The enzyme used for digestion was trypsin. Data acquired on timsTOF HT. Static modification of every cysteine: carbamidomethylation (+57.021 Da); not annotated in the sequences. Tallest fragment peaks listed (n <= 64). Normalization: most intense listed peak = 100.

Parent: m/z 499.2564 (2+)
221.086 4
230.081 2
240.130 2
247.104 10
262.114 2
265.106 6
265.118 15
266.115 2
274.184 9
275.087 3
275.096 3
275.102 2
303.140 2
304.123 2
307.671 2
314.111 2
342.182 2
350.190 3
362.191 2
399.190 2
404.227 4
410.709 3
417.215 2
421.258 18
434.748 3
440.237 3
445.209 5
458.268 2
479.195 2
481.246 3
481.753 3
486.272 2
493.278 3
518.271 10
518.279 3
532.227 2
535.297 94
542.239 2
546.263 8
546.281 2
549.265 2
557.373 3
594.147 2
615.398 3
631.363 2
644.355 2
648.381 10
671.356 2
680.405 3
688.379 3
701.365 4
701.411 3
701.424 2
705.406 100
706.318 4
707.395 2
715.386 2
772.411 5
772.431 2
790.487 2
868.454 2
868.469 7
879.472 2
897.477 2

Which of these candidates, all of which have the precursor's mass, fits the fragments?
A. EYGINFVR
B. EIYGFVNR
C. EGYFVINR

Choice A, EYGINFVR.

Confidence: 0.99
Matched peaks:
m/z 274.18: y2
m/z 421.26: y3
m/z 535.30: y4
m/z 648.38: y5
m/z 705.41: y6
m/z 868.47: y7
m/z 404.23: y3-NH3
m/z 518.27: y4-NH3
m/z 631.36: y5-NH3
m/z 688.38: y6-NH3
m/z 275.10: b2-H2O
m/z 445.21: b4-H2O
m/z 706.32: b6-H2O
m/z 265.12: a2